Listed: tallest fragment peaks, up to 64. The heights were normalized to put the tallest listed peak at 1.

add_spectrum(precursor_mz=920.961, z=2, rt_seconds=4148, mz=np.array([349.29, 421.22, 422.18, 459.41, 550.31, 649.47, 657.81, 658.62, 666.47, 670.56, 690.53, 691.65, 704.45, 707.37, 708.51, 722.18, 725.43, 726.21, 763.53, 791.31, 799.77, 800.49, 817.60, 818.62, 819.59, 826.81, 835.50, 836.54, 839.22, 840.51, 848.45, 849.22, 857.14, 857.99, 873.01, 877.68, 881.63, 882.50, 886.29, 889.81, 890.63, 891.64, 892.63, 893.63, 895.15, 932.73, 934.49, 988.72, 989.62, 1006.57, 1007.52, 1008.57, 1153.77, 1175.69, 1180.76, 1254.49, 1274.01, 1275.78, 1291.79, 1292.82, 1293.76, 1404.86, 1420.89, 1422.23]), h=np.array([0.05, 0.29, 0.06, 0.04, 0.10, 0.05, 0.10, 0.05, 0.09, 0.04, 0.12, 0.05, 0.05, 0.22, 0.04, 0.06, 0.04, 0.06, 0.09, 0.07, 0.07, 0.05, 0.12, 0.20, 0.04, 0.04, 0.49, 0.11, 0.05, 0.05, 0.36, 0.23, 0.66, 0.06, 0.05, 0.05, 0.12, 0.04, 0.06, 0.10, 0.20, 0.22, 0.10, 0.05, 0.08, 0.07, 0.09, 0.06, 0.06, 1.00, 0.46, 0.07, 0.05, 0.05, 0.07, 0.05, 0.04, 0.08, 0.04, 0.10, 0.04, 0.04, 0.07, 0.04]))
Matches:
#1 GLIDEVNQDFTGRINK + a sodium ion in place of a proton (+21.982 Da) (site open), probability 90%
Observed mass: 1839.907 Da
What each peak is:
1006.57	b(9)
835.50	y(7)
1007.52	b(9) isotope
421.22	b(4)
891.64	b(8)
818.62	y(7)-NH3
817.60	y(7)-H2O
836.54	y(7) isotope
550.31	b(5)
892.63	b(8) isotope
763.53	b(7)
1420.89	y(12)
422.18	b(4) isotope
649.47	b(6)
1153.77	b(10)
1175.69	y(10)-NH3
1254.49	b(11)
1291.79	y(11)
670.56	y(6)-H2O
819.59	y(7)-NH3 isotope

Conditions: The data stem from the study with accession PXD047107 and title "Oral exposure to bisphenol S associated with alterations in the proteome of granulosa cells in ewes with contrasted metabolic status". The sample comes from Ovis aries. Conditions of this sample: strain: Ile-de-France; material: granulosa cells from preovulatory follicles; fraction: gel band 3. Peptides were generated by digestion with trypsin. For these measurements the instrument was LTQ Orbitrap Velos. Fragment tolerance: 0.5 m/z.